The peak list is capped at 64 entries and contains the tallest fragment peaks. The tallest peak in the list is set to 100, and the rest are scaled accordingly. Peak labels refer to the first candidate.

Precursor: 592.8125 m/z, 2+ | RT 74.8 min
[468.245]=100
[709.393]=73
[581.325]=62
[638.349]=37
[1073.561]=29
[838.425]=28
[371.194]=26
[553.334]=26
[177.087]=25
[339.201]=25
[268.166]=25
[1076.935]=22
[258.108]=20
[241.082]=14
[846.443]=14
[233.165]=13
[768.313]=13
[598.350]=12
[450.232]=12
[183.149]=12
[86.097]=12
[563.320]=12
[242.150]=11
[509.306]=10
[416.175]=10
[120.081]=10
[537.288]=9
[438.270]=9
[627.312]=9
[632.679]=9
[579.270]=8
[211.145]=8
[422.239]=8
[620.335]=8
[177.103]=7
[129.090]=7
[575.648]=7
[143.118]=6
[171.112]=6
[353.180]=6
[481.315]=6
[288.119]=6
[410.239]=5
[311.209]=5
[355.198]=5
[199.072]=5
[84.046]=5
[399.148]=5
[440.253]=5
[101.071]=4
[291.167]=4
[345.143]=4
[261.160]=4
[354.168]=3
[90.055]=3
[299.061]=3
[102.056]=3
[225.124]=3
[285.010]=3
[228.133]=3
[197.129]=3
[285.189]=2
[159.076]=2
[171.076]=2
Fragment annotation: imm. L/I 86.097, y1 90.055, imm. Q 101.071, imm. E 102.056, a2 143.118, y2-H2O 159.076, b2 171.112, y2 177.087, b3 268.166, y3-H2O 288.119, y4-H2O 416.175, b5 438.270, a6 481.315, b6 509.306, b7-H2O 620.335, b7 638.349
Match: VAPLGAELQESA
Confidence in the match: firm
Modifications: none; Chemical formula: C51H85N13O19; Bond coverage: 7 of 11; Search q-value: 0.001; Taxon: Mus musculus; Order taken from the database: V1-A2, L4-G5, L8-E10

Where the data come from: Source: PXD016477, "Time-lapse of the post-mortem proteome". The sample material stems from Mus musculus. Conditions of this sample: strain: CBB6F1; material: mandible (dentary); genotype: wild type; treatment: post-mortem at 21 °C; time: 24 h post-mortem. Digestion protease: trypsin. The spectra were recorded on Q Exactive.